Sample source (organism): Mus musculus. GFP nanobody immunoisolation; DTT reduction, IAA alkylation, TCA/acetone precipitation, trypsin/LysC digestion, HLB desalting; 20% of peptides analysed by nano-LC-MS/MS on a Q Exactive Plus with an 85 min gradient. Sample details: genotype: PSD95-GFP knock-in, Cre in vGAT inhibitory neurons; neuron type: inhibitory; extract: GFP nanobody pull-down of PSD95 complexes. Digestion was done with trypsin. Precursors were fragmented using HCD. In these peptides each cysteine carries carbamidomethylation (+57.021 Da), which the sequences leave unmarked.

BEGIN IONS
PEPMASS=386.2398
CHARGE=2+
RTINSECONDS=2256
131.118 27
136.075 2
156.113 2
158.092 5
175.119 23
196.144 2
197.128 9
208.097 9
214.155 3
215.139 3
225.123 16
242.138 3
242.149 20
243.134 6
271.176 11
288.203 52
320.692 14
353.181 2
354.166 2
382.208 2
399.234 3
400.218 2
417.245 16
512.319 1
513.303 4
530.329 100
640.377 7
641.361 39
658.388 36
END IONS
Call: VAALELR [0.55] or ALGLELR [0.40]
The fragments do not clearly separate these candidates.
Explained peaks, taking the likeliest candidate: y4 = 530.329, y2 = 288.203, y1 = 175.119, b3 = 242.149, y3 = 417.245, int. LE-H2O = 225.123, y2-NH3 = 271.176, int. LE = 243.134, y1-NH3 = 158.092, y4-NH3 = 513.303, y3-H2O = 399.234, a3 = 214.155, int. LE-CO = 215.139, y3-NH3 = 400.218, y4-H2O = 512.319